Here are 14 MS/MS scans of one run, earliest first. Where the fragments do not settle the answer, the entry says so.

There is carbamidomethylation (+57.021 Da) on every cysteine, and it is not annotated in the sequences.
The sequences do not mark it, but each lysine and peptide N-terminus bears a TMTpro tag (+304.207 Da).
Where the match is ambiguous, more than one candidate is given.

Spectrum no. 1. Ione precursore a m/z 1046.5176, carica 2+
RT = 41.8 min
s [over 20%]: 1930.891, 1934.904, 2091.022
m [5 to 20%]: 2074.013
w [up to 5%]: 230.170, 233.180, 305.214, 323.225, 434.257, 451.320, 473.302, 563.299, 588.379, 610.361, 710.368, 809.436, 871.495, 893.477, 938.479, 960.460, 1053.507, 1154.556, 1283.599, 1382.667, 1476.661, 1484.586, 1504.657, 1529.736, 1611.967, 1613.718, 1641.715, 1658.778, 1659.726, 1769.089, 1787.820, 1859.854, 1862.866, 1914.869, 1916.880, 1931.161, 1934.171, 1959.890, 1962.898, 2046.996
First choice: EEFVETCPGEHK and a sodium ion in place of a proton (+21.982 Da), position not fixed by the fragments [fairly high, 90%]
Marked peaks: 305.214 [cleaved tag] | 434.257 [b1] | 451.320 [y1] | 563.299 [b2] | 588.379 [y2] | 710.368 [b3] | 809.436 [b4] | 893.477 [y5] | 938.479 [b5] | 1053.507 [y6] | 1154.556 [y7] | 1283.599 [y8] | 1382.667 [y9] | 1476.661 [a10] | 1504.657 [b10] | 1529.736 [y10] | 1613.718 [a11] | 1641.715 [b11] | 1658.778 [y11]

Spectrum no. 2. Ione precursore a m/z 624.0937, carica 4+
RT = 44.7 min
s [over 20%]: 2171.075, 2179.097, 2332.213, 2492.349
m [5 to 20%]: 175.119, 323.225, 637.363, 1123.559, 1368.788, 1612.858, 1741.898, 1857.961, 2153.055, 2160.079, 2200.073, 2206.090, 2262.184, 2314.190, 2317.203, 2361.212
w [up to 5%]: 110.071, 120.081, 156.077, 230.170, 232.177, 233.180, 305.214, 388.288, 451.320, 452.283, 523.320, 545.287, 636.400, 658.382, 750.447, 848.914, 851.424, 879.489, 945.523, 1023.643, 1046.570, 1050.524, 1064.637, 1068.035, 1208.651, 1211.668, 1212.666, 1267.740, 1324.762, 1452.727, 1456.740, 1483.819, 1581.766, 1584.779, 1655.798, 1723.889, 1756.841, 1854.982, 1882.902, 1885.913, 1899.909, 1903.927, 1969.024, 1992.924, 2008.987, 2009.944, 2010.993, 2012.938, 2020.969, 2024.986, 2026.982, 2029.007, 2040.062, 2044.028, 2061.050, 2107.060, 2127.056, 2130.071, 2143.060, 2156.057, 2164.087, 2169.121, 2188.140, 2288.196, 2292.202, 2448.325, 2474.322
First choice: KTGQAAGFSYTDANK + a sodium ion in place of a proton (+21.982 Da) (site open) [very low, 30%]; else none of these [medium, 70%]
Marked peaks: 120.081 [imm F] | 305.214 [cleaved tag] | 451.320 [y1] | 636.400 [y3] | 1023.643 [b4] | 1655.798 [y13] | 1756.841 [y14] | 1857.961 [b12]

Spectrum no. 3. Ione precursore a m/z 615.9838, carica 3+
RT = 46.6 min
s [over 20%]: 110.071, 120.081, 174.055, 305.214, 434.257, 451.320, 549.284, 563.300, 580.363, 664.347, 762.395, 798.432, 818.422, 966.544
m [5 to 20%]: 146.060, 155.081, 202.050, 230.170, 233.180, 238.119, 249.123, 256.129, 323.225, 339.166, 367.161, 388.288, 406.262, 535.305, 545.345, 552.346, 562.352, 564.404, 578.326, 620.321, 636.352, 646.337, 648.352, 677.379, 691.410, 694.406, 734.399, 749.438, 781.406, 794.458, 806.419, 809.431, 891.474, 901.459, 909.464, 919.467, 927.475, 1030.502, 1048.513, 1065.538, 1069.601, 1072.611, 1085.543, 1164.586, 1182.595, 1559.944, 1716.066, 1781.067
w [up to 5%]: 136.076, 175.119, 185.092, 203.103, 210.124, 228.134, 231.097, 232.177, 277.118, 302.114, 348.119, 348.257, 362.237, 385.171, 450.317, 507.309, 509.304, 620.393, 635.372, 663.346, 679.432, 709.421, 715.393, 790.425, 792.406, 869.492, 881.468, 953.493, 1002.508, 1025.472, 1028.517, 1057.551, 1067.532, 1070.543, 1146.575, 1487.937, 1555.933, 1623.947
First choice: EETPGTEW(+31.99)EK [fairly high, 90%]
Marked peaks: 155.081 [PG internal] | 203.103 [ET-CO internal] | 231.097 [ET internal] | 238.119 [TPG-H2O internal] | 256.129 [TPG internal] | 305.214 [cleaved tag] | 348.119 [EW(+31.99) internal] | 385.171 [ETPG internal] | 406.262 [a1] | 434.257 [b1] | 451.320 [y1] | 535.305 [a2] | 562.352 [y2-H2O] | 563.300 [b2] | 580.363 [y2] | 636.352 [a3] | 646.337 [b3-H2O] | 664.347 [b3] | 781.406 [y3-NH3] | 790.425 [a5] | 798.432 [y3] | 818.422 [b5] | 891.474 [a6] | 901.459 [b6-H2O] | 909.464 [y4-H2O] | 919.467 [b6] | 927.475 [y4] | 1028.517 [y5] | 1030.502 [b7-H2O] | 1048.513 [b7] | 1067.532 [y6-H2O] | 1085.543 [y6] | 1164.586 [y7-H2O] | 1182.595 [y7]

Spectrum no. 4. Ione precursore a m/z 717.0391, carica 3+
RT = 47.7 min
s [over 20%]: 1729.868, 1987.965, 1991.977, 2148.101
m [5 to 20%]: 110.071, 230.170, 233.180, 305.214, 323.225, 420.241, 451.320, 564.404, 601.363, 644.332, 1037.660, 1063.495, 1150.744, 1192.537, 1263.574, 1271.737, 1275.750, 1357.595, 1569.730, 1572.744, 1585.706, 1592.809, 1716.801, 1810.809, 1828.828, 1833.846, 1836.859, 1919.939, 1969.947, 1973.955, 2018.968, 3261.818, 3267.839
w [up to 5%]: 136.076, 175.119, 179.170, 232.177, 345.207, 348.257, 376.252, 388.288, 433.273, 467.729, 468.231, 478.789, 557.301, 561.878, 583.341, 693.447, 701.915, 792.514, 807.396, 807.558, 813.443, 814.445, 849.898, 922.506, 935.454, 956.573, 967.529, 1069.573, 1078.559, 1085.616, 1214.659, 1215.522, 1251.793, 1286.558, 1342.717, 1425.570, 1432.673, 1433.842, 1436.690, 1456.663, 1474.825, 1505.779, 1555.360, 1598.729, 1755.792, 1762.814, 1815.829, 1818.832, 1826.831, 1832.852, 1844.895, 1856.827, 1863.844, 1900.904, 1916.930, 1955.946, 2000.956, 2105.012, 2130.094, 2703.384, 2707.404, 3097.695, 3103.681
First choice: DHSYQEEAAVELK, carrying a sodium ion in place of a proton (+21.982 Da) at an undetermined site [fairly high, 90%]
Marked peaks: 110.071 [imm H] | 136.076 [imm Y] | 305.214 [cleaved tag] | 420.241 [b1] | 451.320 [y1] | 468.231 [b5++] | 557.301 [b2] | 564.404 [y2] | 644.332 [b3] | 693.447 [y3] | 792.514 [y4] | 807.396 [b4] | 849.898 [b12++] | 935.454 [b5] | 1085.616 [y7] | 1214.659 [y8] | 1215.522 [b7] | 1286.558 [b8] | 1342.717 [y9] | 1357.595 [b9] | 1456.663 [b10] | 1505.779 [y10] | 1585.706 [b11] | 1592.809 [y11] | 1729.868 [y12]

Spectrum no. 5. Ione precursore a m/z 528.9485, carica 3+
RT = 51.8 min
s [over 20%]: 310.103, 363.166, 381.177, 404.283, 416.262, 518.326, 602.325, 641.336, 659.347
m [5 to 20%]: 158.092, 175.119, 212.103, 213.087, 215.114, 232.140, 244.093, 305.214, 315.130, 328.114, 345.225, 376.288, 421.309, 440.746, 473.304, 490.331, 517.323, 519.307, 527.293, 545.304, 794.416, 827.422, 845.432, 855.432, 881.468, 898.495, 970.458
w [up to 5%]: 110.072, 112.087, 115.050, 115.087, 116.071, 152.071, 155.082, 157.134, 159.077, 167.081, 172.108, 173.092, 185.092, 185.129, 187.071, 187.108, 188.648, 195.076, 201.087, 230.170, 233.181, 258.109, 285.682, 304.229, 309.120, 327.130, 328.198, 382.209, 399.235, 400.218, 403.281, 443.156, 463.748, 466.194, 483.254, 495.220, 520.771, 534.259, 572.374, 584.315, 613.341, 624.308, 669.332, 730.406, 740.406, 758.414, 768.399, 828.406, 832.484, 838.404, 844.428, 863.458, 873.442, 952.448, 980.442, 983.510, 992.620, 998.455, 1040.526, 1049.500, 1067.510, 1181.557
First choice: VNPDD(-18.01)VGGEALGR [medium, 70%]; else none of these [very low, 30%]
Marked peaks: 112.087 [imm R-NH3] | 115.050 [GG internal] | 157.134 [AL-CO internal] | 158.092 [y1-NH3] | 159.077 [GE-CO internal] | 173.092 [EA-CO internal] | 175.119 [y1] | 185.092 [PD-CO internal] | 185.129 [AL internal] | 187.071 [GE internal] | 201.087 [EA internal] | 212.103 [NP internal] | 213.087 [PD internal] | 215.114 [y2-NH3] | 232.140 [y2] | 244.093 [GGE internal] | 258.109 [GEA internal] | 305.214 [cleaved tag] | 310.103 [PDD(-18.01) internal] | 315.130 [GGEA internal] | 327.130 [NPD internal] | 328.198 [y3-NH3] | 345.225 [y3] | 376.288 [a1] | 399.235 [y4-NH3] | 404.283 [b1] | 416.262 [y4] | 466.194 [PDD(-18.01)VG internal] | 490.331 [a2] | 518.326 [b2] | 527.293 [y5-H2O] | 534.259 [y11++] | 545.304 [y5] | 584.315 [y6-H2O] | 602.325 [y6] | 641.336 [y7-H2O] | 659.347 [y7] | 730.406 [b4] | 740.406 [y8-H2O] | 758.414 [y8] | 827.422 [b5] | 838.404 [y9-NH3] | 855.432 [y9] | 952.448 [y10-H2O] | 970.458 [y10] | 983.510 [b7] | 1040.526 [b8] | 1049.500 [y11-H2O] | 1067.510 [y11] | 1181.557 [y12]

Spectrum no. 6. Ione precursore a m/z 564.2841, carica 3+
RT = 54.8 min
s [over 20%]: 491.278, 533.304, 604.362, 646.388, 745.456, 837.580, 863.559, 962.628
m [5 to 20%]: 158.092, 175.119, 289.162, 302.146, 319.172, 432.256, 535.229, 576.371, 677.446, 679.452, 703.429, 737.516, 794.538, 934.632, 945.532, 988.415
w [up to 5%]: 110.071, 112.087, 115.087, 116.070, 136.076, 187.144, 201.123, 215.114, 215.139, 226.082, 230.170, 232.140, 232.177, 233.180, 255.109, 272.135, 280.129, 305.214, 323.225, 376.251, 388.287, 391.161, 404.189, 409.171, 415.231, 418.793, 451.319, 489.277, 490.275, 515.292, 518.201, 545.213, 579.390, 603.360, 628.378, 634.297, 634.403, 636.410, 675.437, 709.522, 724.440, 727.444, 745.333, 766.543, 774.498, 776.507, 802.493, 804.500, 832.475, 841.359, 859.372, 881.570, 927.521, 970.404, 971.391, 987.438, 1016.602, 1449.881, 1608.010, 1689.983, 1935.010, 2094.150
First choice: ADIVEN(-17.03)QVMDNR [low, 40%]; else ADIVENQ(-17.03)VMDNR [very low, 35%]; else none of these [very low, 25%]
Marked peaks, taking the likeliest candidate: 112.087 [imm R-NH3] | 158.092 [y1-NH3] | 175.119 [y1] | 272.135 [y2-NH3] | 289.162 [y2] | 305.214 [cleaved tag] | 376.251 [b1] | 404.189 [y3] | 491.278 [b2] | 518.201 [y4-NH3] | 535.229 [y4] | 576.371 [a3] | 604.362 [b3] | 634.297 [y5] | 675.437 [a4] | 703.429 [b4] | 745.333 [y6-NH3] | 832.475 [b5] | 841.359 [y7-H2O] | 859.372 [y7] | 970.404 [y8-H2O] | 971.391 [y8-NH3] | 988.415 [y8]

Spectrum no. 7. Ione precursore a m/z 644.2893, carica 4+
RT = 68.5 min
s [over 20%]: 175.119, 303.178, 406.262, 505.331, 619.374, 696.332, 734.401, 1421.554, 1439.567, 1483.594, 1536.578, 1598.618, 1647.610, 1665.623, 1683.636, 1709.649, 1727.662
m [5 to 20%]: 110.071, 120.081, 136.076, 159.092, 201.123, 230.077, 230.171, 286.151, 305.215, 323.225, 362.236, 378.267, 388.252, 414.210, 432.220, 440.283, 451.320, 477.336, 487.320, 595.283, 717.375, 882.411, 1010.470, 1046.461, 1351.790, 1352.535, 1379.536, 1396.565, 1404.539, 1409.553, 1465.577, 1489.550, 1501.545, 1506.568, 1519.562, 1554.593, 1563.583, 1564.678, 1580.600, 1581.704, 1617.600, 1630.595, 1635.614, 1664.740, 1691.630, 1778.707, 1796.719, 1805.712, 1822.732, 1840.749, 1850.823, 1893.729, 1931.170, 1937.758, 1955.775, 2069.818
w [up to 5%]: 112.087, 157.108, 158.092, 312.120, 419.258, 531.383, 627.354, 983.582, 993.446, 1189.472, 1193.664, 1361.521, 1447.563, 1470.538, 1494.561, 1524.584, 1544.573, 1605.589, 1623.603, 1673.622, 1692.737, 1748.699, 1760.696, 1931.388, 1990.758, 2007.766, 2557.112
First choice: none found

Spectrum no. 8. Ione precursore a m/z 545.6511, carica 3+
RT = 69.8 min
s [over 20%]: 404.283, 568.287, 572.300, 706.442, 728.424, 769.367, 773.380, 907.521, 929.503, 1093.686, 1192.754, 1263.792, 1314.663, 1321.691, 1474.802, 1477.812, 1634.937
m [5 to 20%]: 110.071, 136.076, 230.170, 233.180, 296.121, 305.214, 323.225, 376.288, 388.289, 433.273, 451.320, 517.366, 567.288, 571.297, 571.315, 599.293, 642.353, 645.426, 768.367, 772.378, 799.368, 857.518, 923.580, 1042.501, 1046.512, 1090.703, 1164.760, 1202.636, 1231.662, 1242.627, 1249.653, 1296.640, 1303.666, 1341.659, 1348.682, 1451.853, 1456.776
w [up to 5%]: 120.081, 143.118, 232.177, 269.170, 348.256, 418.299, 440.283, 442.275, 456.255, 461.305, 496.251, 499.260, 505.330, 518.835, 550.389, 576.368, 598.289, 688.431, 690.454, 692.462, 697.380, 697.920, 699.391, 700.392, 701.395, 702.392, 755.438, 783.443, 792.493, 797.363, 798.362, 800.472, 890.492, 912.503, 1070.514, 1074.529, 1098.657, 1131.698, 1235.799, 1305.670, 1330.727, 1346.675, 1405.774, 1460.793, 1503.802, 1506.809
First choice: VLQFDPGTK + a sodium ion in place of a proton (+21.982 Da) (site open) [low, 40%]; else none of these [low, 60%]
Marked peaks: 120.081 [imm F] | 305.214 [cleaved tag] | 376.288 [a1] | 404.283 [b1] | 451.320 [y1] | 517.366 [b2] | 645.426 [b3] | 688.431 [y4-H2O] | 706.442 [y4] | 792.493 [b4] | 929.503 [b5] | 1231.662 [y8] | 1634.937 [prec]

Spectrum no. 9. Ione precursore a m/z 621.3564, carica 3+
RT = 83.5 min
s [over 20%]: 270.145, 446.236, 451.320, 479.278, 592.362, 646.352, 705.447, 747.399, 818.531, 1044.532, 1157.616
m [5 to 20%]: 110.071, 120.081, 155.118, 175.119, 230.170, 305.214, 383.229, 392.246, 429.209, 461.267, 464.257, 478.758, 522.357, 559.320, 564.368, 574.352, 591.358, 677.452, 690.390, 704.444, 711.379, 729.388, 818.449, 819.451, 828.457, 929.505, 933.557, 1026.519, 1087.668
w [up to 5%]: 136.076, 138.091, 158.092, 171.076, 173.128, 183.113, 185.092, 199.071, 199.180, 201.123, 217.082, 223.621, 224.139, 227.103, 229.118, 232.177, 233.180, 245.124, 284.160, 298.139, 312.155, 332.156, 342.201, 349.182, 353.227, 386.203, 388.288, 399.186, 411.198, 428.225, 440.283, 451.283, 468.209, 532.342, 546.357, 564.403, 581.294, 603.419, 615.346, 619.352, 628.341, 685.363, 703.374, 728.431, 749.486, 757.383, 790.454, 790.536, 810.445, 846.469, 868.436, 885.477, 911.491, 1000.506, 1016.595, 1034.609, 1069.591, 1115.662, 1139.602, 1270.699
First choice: SSLLLDTVT(-18.01)SIPSSR [low, 55%]; else SSLLLDT(-18.01)VTSIPSSR [very low, 25%]; else none of these [very low, 20%]
Marked peaks, taking the likeliest candidate: 155.118 [VT(-18.01)-CO internal] | 158.092 [y1-NH3] | 171.076 [T(-18.01)S internal] | 173.128 [SL-CO internal] | 175.119 [y1] | 183.113 [VT(-18.01) internal] | 185.092 [PS internal] | 199.071 [DT-H2O internal] | 201.123 [SL internal] | 217.082 [DT internal] | 223.621 [y4++] | 229.118 [LD internal] | 245.124 [y2-NH3] | 270.145 [VT(-18.01)S internal] | 284.160 [TVT(-18.01) internal] | 305.214 [cleaved tag] | 332.156 [y3-NH3] | 342.201 [LLD internal] | 349.182 [y3] | 383.229 [VT(-18.01)SI internal] | 392.246 [b1] | 399.186 [DTVT(-18.01) internal] | 428.225 [y4-H2O] | 429.209 [y4-NH3] | 446.236 [y4] | 451.283 [a2] | 461.267 [b2-H2O] | 479.278 [b2] | 559.320 [y5] | 564.368 [a3] | 574.352 [b3-H2O] | 592.362 [b3] | 628.341 [y6-H2O] | 646.352 [y6] | 677.452 [a4] | 705.447 [b4] | 711.379 [y7-H2O] | 729.388 [y7] | 790.536 [a5] | 810.445 [y8-H2O] | 818.531 [b5] | 828.457 [y8] | 911.491 [y9-H2O] | 929.505 [y9] | 933.557 [b6] | 1016.595 [b7-H2O] | 1026.519 [y10-H2O] | 1034.609 [b7] | 1044.532 [y10] | 1115.662 [b8-H2O] | 1139.602 [y11-H2O] | 1157.616 [y11] | 1270.699 [y12]

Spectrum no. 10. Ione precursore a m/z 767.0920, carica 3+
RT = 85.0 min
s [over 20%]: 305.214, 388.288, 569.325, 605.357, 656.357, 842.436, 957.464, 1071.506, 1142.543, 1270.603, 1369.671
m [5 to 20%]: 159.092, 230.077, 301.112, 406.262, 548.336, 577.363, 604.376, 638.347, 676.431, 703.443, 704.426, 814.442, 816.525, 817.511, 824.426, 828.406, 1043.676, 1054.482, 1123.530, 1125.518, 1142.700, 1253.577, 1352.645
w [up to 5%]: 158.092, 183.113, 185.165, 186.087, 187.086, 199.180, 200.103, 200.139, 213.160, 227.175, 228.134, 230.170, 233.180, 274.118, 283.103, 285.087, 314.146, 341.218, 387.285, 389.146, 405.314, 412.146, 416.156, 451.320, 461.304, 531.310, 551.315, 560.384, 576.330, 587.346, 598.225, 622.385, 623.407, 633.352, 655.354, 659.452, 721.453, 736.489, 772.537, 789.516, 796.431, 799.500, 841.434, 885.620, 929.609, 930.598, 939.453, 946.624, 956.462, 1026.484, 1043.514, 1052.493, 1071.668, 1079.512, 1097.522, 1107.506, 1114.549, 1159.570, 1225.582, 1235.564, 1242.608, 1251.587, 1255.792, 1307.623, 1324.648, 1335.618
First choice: unidentified

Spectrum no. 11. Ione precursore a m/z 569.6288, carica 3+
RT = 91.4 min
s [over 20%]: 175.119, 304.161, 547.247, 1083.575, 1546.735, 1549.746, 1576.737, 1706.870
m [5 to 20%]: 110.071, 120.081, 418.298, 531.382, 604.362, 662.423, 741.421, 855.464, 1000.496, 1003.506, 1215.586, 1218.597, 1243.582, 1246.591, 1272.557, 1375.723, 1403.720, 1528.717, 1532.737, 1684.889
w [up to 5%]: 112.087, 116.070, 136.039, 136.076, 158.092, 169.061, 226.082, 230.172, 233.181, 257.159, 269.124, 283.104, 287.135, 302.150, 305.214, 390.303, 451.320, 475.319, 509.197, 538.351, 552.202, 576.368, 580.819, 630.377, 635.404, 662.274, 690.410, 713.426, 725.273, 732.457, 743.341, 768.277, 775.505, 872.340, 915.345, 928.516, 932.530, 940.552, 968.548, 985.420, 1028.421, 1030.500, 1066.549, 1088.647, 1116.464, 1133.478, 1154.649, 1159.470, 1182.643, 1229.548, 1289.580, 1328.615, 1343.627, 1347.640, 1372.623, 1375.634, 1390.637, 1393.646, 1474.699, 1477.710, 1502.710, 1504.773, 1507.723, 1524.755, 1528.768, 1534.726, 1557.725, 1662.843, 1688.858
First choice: IIMLFTDGGEER plus a sodium ion in place of a proton (+21.982 Da), site not determined [fairly high, 90%]
Marked peaks: 112.087 [imm R-NH3] | 120.081 [imm F] | 158.092 [y1-NH3] | 175.119 [y1] | 287.135 [y2-NH3] | 304.161 [y2] | 305.214 [cleaved tag] | 390.303 [a1] | 418.298 [b1] | 531.382 [b2] | 547.247 [y5] | 662.423 [b3] | 768.277 [y7-NH3] | 775.505 [b4] | 915.345 [y8-NH3] | 1028.421 [y9-NH3] | 1159.470 [y10-NH3] | 1272.557 [y11-NH3] | 1289.580 [y11] | 1375.723 [a10] | 1403.720 [b10] | 1706.870 [prec]

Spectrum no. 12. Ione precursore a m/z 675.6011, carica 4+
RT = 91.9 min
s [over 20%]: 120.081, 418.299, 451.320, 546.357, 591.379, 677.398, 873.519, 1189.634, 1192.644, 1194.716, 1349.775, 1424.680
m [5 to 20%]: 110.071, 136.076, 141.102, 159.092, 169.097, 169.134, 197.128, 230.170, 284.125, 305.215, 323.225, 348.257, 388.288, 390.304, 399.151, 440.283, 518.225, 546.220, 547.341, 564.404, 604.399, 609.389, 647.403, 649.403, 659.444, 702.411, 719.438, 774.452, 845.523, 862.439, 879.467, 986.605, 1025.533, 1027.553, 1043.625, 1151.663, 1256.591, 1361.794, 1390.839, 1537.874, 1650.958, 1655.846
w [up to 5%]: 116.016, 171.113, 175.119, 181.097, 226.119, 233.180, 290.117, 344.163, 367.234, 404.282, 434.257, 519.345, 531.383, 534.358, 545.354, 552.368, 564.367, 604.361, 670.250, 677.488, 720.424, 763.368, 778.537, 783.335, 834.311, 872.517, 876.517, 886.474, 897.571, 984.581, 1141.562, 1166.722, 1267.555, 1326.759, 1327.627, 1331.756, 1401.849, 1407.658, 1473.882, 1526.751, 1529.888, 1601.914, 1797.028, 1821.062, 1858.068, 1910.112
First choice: no peptide assigned

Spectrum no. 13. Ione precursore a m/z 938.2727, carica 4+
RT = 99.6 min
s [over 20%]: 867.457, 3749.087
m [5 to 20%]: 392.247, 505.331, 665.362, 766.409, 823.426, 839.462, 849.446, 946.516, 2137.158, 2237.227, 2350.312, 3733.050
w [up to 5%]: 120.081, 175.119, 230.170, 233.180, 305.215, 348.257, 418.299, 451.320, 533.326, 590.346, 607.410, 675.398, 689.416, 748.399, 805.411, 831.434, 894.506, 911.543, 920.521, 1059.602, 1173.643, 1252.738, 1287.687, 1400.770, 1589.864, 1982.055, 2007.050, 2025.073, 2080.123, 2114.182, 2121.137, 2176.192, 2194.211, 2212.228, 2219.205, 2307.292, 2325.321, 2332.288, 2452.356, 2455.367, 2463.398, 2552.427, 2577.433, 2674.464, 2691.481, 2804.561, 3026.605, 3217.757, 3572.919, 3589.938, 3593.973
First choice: IDGVEQLNNILVIGMTNRPDLIDEALLRPGR via the M+1 peak [fairly high, 85%]; else none of these [very low, 15%]
Marked peaks: 175.119 [y1] | 305.215 [cleaved tag] | 418.299 [b1] | 505.331 [a2] | 533.326 [b2] | 590.346 [b3] | 689.416 [b4] | 911.543 [y8] | 946.516 [b6] | 1059.602 [b7] | 1173.643 [b8] | 1252.738 [y11] | 1287.687 [b9] | 1400.770 [b10] | 2007.050 [y18-NH3] | 2137.158 [y19] | 2219.205 [y20-NH3] | 2332.288 [y21-NH3] | 3749.087 [prec]

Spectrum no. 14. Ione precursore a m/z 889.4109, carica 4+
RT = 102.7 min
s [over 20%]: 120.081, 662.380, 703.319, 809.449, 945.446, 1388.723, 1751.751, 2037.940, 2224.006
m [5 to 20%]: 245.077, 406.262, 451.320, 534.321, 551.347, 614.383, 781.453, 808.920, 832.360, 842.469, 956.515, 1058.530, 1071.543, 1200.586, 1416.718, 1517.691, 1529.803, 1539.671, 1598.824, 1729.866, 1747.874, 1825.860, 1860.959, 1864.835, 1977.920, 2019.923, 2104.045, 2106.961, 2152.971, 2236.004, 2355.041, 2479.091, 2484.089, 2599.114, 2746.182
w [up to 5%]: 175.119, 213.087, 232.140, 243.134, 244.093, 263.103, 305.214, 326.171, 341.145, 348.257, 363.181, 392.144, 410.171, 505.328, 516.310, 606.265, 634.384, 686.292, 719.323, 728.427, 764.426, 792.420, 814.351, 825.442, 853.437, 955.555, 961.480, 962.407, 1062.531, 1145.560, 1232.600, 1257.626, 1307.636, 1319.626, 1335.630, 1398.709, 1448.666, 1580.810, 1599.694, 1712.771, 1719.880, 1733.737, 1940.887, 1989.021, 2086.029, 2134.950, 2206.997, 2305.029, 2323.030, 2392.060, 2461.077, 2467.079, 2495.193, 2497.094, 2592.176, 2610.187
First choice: TQQFFDEMADPDLLEESSSLLEPNEMGR and a sodium ion in place of a proton (+21.982 Da), position not fixed by the fragments [fairly high, 90%]
Marked peaks: 120.081 [imm F] | 175.119 [y1] | 213.087 [DP internal] | 232.140 [y2] | 243.134 [LE internal] | 244.093 [NE internal] | 245.077 [DE internal] | 263.103 [FD internal] | 305.214 [cleaved tag] | 341.145 [EPN internal] | 363.181 [y3] | 392.144 [FDE internal] | 406.262 [b1] | 410.171 [FFD internal] | 516.310 [b2-H2O] | 534.321 [b2] | 606.265 [y5] | 634.384 [a3] | 662.380 [b3] | 686.292 [y6-NH3] | 703.319 [y6] | 719.323 [PD(+21.98)LLEE internal] | 781.453 [a4] | 792.420 [b4-NH3] | 809.449 [b4] | 814.351 [y7-H2O] | 832.360 [y7] | 945.446 [y8] | 956.515 [b5] | 1058.530 [y9] | 1071.543 [b6] | 1145.560 [y10] | 1200.586 [b7] | 1232.600 [y11] | 1319.626 [y12] | 1448.666 [y13] | 1517.691 [b10] | 1733.737 [b12-H2O] | 1751.751 [b12] | 1864.835 [b13] | 1940.887 [y17] | 1977.920 [b14] | 2019.923 [y18-H2O] | 2037.940 [y18] | 2106.961 [b15] | 2134.950 [y19-H2O] | 2152.971 [y19] | 2206.997 [y20-NH3] | 2224.006 [y20] | 2236.004 [b16] | 2305.029 [b17-H2O] | 2323.030 [b17] | 2355.041 [y21] | 2392.060 [b18-H2O] | 2467.079 [y22-NH3] | 2479.091 [b19-H2O] | 2484.089 [y22] | 2497.094 [b19] | 2592.176 [b20-H2O] | 2599.114 [y23] | 2610.187 [b20] | 2746.182 [y24]

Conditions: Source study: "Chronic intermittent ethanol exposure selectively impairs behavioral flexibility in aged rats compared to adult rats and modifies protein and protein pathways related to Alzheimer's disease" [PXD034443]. The specimen is from Rattus norvegicus. The sample: material: hippocampus; time: aged (70 weeks old at start); tmt mix: ethanol gavage and water gavage rats; fraction: 12. Proteins were cut into peptides with trypsin. Instrument | Q Exactive HF.